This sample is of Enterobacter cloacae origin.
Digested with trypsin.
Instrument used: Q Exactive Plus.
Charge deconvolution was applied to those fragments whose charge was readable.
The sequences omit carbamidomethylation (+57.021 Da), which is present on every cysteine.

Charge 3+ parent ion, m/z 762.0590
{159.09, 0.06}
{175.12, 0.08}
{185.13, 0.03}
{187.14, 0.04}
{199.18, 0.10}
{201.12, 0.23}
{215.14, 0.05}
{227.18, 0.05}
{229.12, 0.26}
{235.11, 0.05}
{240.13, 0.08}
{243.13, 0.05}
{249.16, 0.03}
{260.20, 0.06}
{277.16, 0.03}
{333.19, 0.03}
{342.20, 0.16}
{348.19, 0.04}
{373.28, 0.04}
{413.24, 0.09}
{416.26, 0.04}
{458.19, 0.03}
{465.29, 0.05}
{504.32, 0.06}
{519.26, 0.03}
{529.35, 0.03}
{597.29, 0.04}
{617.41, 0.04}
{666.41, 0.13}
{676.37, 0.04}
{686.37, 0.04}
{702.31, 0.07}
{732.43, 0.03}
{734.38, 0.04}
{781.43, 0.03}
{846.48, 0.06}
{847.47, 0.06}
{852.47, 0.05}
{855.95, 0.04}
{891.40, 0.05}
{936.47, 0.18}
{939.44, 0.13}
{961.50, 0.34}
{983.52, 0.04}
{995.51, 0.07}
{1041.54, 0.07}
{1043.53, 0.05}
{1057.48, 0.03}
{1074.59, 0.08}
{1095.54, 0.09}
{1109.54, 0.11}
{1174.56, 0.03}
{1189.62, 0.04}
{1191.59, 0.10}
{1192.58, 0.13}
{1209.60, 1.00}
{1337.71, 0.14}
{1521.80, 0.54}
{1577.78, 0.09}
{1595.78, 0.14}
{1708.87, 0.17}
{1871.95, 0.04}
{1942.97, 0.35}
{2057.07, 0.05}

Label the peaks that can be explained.
175.12 [y1] | 416.26 [y4] | 529.35 [y5] | 666.41 [y6] | 781.43 [y7] | 852.47 [y8] | 983.52 [y9] | 1209.60 [y11] | 1337.71 [y12] | 1595.78 [y14] | 1708.87 [y15] | 1871.95 [y16] | 936.47 [y16^2] | 1942.97 [y17] | 229.12 [b2] | 342.20 [b3] | 413.24 [b4] | 1095.54 [y10-17] | 1191.59 [y11-18] | 1192.58 [y11-17] | 1577.78 [y14-18] | 201.12 [a2] | 185.13 [internal-IA] | 199.18 [internal-LI-28] | 215.14 [internal-LE-28] | 227.18 [internal-LI] | 235.11 [internal-AY] | 243.13 [internal-LE] | 249.16 [internal-YL-28] | 277.16 [internal-YL] | 348.19 [internal-IAY]

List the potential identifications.
DLIAYLEEKPEMADHLAAVR 99%

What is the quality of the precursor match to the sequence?
Calculation gives m/z 762.0596, hence an error of -0.8 ppm.

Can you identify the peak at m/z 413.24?
m/z 413.24 is identified as b4, representing the first 4 residues (DLIA), charge 1+.